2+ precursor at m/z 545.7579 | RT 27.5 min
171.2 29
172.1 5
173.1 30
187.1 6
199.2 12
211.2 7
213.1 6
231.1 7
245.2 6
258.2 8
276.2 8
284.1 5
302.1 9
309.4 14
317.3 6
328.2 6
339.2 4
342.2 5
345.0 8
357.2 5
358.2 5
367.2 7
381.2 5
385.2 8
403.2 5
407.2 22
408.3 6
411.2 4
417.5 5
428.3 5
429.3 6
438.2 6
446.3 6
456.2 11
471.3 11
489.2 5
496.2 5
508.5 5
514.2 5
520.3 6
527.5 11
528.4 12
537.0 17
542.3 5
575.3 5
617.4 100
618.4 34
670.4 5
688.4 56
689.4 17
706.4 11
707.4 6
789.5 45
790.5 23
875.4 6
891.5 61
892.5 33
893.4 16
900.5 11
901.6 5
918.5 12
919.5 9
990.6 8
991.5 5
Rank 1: GDETAPLMEK
Confidence: confident, 99%
Modifications: none
Elemental formula: C45H75N11O18S
Matched intensity: 56%
Bonds covered: 7 of 9
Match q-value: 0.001
Order not fixed by the main ion series: G1-D2, E9-K10
Assigned peaks:
* 173.1 = b2
* 258.2 = y2-H2O
* 276.2 = y2
* 284.1 = b3-H2O
* 302.1 = b3
* 309.4 = y5^2
* 385.2 = b4-H2O
* 403.2 = b4
* 407.2 = y3
* 408.3 = y3 iso1
* 446.3 = a5
* 456.2 = b5-H2O
* 520.3 = y4
* 537.0 = precursor-H2O^2
* 617.4 = y5
* 618.4 = y5 iso1
* 670.4 = y6-H2O
* 688.4 = y6
* 689.4 = y6 iso1
* 789.5 = y7
* 790.5 = y7 iso1
* 900.5 = y8-H2O
* 918.5 = y8
* 919.5 = y8 iso1

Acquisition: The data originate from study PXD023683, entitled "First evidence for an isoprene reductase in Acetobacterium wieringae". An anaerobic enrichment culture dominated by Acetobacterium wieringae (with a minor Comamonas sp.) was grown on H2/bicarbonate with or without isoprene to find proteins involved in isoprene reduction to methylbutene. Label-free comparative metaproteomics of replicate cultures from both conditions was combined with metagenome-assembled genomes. The sample: organism: enrichment culture (Acetobacterium wieringae and Comamonas sp.); material: cells; medium: H2/bicarbonate minimal medium; treatment: isoprene; time: 10 days. Protease: trypsin. Acquired on Orbitrap Fusion Lumos with HCD. Low-resolution MS/MS; allow 0.5 m/z on fragment masses.